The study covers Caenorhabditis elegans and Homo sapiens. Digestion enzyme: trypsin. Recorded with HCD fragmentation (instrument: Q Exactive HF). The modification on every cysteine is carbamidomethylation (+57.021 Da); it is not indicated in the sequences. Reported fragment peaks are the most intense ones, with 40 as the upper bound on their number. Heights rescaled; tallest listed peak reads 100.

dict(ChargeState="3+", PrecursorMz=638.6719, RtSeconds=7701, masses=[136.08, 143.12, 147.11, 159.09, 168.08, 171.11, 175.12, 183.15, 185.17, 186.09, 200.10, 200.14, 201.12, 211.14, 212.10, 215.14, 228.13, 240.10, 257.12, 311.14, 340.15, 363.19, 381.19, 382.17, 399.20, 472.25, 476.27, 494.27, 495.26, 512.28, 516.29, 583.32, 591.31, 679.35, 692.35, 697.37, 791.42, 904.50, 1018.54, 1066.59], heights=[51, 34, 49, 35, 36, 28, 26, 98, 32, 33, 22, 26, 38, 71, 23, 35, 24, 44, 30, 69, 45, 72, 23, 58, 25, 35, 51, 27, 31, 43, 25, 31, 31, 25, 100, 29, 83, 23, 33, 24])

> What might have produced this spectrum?
  QQAALANAQNLVTDISEK - confident, 99%

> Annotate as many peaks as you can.
y1 at 147.11 | internal AN at 186.09 | internal QA at 200.10 | internal NL-CO at 200.14 | internal VT at 201.12 | internal NL at 228.13 | b2-NH3 at 240.10 | b2 at 257.12 | b3-NH3 at 311.14 | y3 at 363.19 | b4-H2O at 381.19 | b4-NH3 at 382.17 | b4 at 399.20 | y4 at 476.27 | b5-H2O at 494.27 | b5-NH3 at 495.26 | b5 at 512.28 | b6 at 583.32 | y5 at 591.31 | b7-H2O at 679.35 | y6 at 692.35 | b7 at 697.37 | y7 at 791.42 | y8 at 904.50 | y9 at 1018.54

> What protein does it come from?
Mitochondrial import inner membrane translocase subunit tim-13 (tin-13, O45319, Caenorhabditis elegans), residues 27 to 44.

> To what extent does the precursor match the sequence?
Theory gives m/z 638.6691; the error is then +4.4 ppm.

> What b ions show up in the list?
b2, b4, b5, b6 and b7.

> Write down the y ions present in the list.
y1, y3, y4, y5, y6, y7, y8 and y9.